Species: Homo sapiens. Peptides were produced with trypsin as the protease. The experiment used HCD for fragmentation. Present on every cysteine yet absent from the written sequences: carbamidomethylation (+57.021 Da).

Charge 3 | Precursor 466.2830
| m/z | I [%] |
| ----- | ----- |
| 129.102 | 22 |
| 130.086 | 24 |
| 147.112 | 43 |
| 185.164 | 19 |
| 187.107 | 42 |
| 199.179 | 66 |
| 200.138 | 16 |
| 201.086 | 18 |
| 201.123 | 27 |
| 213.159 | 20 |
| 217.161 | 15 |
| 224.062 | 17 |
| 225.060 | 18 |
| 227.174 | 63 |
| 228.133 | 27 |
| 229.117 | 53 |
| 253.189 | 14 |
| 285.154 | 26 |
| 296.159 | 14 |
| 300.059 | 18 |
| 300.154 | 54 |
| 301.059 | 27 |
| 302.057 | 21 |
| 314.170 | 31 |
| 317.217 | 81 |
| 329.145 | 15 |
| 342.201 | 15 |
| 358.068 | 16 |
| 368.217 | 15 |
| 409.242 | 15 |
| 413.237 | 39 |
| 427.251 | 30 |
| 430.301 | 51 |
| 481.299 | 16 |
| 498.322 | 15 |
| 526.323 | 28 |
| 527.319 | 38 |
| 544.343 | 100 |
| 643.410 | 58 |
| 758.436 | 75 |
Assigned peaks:
m/z 147.11: y1
m/z 317.22: y3
m/z 430.30: y4
m/z 544.34: y5
m/z 643.41: y6
m/z 758.44: y7
m/z 227.17: b2
m/z 526.32: b5
m/z 129.10: y1-H2O
m/z 130.09: y1-NH3
m/z 527.32: y5-NH3
m/z 199.18: a2
m/z 498.32: a5
m/z 185.16: int. LV-CO
m/z 200.14: int. NI-CO
m/z 201.09: int. EA
m/z 201.12: int. VE-CO
m/z 213.16: int. LV
m/z 228.13: int. NI
m/z 229.12: int. VE
m/z 285.15: int. NIG
m/z 296.16: int. EAL-H2O
m/z 300.15: int. VEA
m/z 314.17: int. EAL
m/z 329.15: int. DVN
m/z 342.20: int. LVE
m/z 413.24: int. LVEA
Peptide call: LLVEALDVNIGIK
Confidence: firm
Theoretical neutral mass: 1395.8337 Da | Observed mass: 1395.827 Da